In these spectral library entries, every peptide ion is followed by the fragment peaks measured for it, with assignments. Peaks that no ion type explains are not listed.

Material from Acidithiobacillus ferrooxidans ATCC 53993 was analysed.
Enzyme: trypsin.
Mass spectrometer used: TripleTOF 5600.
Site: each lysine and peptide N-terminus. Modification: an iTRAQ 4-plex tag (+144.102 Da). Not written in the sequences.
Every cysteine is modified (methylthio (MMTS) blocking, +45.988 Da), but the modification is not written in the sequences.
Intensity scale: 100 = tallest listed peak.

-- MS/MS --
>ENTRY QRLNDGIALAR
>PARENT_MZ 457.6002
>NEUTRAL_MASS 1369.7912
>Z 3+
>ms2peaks
* 229.13	36 (y2-NH3)
* 359.24	32 (y3)
* 412.25	52 (b2-NH3)
* 429.27	42 (b2)
* 430.28	100 (y4)
* 543.35	28 (y5)
* 600.38	55 (y6)
* 754.41	36 (b5-NH3)
* 771.43	18 (b5)
* 811.41	30 (b6-NH3)
* 828.45	49 (b6)
* 941.52	24 (b7)
Est. probability: 99%

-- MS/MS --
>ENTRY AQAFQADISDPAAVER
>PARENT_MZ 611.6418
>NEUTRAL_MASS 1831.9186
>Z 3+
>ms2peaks
* 120.08	16 (imm(F))
* 175.12	8 (y1)
* 216.15	5 (b1)
* 284.13	4 (int. DPA)
* 287.14	6 (y2-NH3)
* 304.16	5 (y2)
* 316.21	4 (a2)
* 339.20	3 (int. PAAV)
* 344.20	24 (b2)
* 386.21	3 (y3-NH3)
* 387.25	11 (a3)
* 398.21	3 (b3-NH3)
* 403.23	5 (y3)
* 415.24	63 (b3)
* 457.24	2 (y4-NH3)
* 468.25	3 (int. PAAVE)
* 474.26	13 (y4)
* 534.31	16 (a4)
* 545.30	16 (y5)
* 562.30	31 (b4)
* 625.33	7 (y6-NH3)
* 642.35	100 (y6)
* 690.37	2 (b5)
* 744.38	2 (b6-NH3)
* 757.40	7 (y7)
* 761.40	7 (b6)
* 844.40	20 (y8)
* 859.40	3 (b7-NH3)
* 876.42	19 (b7)
* 957.49	5 (y9)
* 1072.53	4 (y10)
* 1143.56	4 (y11)
Est. probability: 99%